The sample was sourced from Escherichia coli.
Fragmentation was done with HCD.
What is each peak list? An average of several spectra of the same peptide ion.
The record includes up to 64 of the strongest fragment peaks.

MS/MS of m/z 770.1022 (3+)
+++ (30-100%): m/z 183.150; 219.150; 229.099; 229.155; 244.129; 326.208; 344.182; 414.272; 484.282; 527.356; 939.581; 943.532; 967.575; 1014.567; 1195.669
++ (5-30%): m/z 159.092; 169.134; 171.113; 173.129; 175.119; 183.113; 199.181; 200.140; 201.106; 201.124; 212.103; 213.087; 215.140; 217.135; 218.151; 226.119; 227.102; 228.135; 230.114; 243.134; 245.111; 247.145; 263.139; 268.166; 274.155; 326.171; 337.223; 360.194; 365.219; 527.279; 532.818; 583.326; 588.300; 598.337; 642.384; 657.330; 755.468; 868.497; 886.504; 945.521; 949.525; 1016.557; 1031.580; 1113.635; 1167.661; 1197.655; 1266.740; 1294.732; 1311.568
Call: FVGPTRPLVPMVAGMLDLPVAK
Confidence in the match: 0.99
Modified residues: none
Elemental formula: C107H178N26O26S2
Theoretical neutral mass: 2307.2847 Da
Backbone bonds with an ion: 13 of 21
Protein's organism: Escherichia coli
Order not shown by the fragments: F1-V2, G3-L8, P19-V20, A21-K22
Annotated peaks:
171.113 internal VA
200.140 y2-H2O+
201.106 internal PM-CO
201.124 y2-NH3+
218.151 y2+
219.150 a2+
228.135 internal VAG
229.099 internal PM
247.145 b2+
268.166 internal PVA
326.171 internal DLP
414.272 y4+
527.356 y5+
532.818 b10++
598.337 b11++
642.384 y6+
755.468 y7+
868.497 b8+
886.504 y8+
939.581 a9+
943.532 y9+
967.575 b9+
1014.567 y10+
1031.580 y20++
1113.635 y11+
1167.661 a11+
1195.669 b11+
1266.740 a12+
1294.732 b12+